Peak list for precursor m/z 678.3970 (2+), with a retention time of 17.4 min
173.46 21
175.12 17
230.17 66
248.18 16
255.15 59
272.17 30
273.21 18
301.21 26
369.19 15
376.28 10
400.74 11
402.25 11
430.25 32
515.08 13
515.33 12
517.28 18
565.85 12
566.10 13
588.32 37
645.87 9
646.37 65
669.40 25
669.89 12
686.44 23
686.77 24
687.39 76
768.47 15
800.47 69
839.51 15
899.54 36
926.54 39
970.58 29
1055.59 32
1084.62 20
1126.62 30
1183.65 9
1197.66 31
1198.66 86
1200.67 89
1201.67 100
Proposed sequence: (tmt)-AESAVIVANPR
Assignment confidence: 0.99
Intensity explained: 54%
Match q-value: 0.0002
Species: Homo sapiens
Order not fixed by the main ion series: none
Annotation:
- 687.39: b5
- 800.47: b6
- 230.17: cleaved tag
- 255.15: y2-NH3
- 926.54: y9
- 588.32: b4
- 899.54: b7
- 430.25: b2
- 1055.59: y10
- 272.17: y2
- 970.58: b8
- 301.21: b1
- 669.40: y6
- 1084.62: b9
- 517.28: b3
- 273.21: a1
- 175.12: y1
- 768.47: y7
- 369.19: y3-NH3
- 839.51: y8
- 402.25: a2

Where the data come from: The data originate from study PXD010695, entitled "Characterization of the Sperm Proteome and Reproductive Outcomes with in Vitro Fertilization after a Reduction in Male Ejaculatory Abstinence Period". Species of origin: Homo sapiens. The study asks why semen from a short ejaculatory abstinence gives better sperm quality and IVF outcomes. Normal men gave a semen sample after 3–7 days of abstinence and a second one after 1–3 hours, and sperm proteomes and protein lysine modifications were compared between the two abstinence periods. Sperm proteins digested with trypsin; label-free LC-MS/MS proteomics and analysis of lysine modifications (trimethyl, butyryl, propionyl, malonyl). Enzymatic digestion was performed using trypsin. Precursors were fragmented using HCD; instrument: Orbitrap Fusion.